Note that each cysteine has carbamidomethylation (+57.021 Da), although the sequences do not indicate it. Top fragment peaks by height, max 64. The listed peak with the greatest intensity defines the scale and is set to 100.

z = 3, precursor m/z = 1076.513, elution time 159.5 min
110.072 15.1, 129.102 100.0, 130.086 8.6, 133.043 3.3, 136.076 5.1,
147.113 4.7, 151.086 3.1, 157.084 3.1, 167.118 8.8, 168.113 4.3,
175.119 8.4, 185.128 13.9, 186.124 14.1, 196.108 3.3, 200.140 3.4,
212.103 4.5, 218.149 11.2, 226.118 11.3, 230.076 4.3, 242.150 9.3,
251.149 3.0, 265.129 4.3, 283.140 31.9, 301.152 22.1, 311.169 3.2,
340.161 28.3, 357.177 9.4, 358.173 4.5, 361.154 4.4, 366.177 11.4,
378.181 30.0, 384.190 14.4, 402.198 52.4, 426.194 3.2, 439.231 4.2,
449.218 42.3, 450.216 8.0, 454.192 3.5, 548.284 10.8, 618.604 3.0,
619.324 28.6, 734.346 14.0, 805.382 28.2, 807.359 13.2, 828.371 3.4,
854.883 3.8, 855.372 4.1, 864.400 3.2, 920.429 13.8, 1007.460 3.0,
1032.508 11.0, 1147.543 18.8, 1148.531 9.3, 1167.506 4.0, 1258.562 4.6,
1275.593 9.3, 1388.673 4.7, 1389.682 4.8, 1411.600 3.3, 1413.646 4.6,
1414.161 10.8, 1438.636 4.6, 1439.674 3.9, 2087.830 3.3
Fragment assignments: 147.113 (y1 +K); 218.149 (y2 +A); 378.181 (y3 +C); 449.218 (y4 +A); 548.284 (y5 +V); 619.324 (y6 +A); 734.346 (y7 +D); 805.382 (y8 +A); 1032.508 (y10 +NI); 1147.543 (y11 +D); 1275.593 (y12 +Q); 1388.673 (y13 +L); 1413.646 (y27(2+)); 301.152 (b3 +DGK); 402.198 (b4 +T); 828.371 (b16(2+)); 920.429 (b18(2+) +AL); 129.102 (y1-H2O); 130.086 (y1-NH3); 200.140 (y2-H2O); 361.154 (y3-NH3); 1258.562 (y12-NH3); 283.140 (b3-H2O); 384.190 (b4-H2O); 854.883 (b17-H2O(2+)); 855.372 (b17-NH3(2+)); 185.128 (int AL); 186.124 (int GK); 226.118 (int PGA); 230.076 (int DN); 242.150 (int LQ); 251.149 (int HL); 357.177 (int LQD); 439.231 (int PGAVN); 110.072 (imm H); 133.043 (imm C(cam)); 1389.682 (y13 13C)
Proposed peptide: DGKTPGAVNACHLSCSALLQDNIADAVACAK [very high, 99%]
Mods: only the fixed ones; Molecular formula: C132H219N41O47S3; Share of listed intensity explained: 77%; Cleavages seen: 15 of 30; Protein match: Lysozyme C (LYZ, P61626); Protein positions: 85-115; Taxon: Homo sapiens; Measured neutral mass: 3226.517 Da; Residues whose order the peaks leave open: D1-K3, P5-S16, A17-L18, N22-I23

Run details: This one is from Homo sapiens. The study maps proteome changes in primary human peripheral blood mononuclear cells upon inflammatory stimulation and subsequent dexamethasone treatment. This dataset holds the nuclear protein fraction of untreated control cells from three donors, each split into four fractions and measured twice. Conditions of this sample: material: peripheral blood mononuclear cells; treatment: untreated control; extract: nuclear proteins; method: Q Exactive LC-MS/MS. The peptide ions were fragmented by HCD.